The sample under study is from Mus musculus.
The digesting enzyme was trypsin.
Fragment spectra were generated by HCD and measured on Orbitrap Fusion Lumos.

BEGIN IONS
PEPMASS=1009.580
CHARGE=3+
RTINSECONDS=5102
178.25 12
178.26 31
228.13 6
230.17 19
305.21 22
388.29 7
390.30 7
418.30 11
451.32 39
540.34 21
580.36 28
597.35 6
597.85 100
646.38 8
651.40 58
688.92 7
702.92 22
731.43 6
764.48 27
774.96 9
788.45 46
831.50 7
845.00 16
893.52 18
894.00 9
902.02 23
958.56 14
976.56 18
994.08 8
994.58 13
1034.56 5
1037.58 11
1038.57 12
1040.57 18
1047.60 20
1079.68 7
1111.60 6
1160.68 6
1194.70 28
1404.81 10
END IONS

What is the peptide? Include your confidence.
[TMTpro]-LNK[TMTpro]DDPIGNINLAM[Oxidation]EIAEK[TMTpro] - 90%

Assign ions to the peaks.
228.13: int NI
305.21: whole tag
390.30: a1
418.30: b1
451.32: y1
540.34: b4^2
580.36: y2
597.85: b5^2
646.38: b6^2
651.40: y3
702.92: b7^2
731.43: b8^2
764.48: y4
788.45: b9^2
845.00: b10^2
893.52: y5
902.02: b11^2
958.56: b12^2
976.56: y6-64
994.08: b13^2
994.58: b13^2 M+1
1047.60: y7-64
1079.68: b4
1111.60: y7
1194.70: b5

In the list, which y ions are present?
y1, y2, y3, y4, y5 and y7.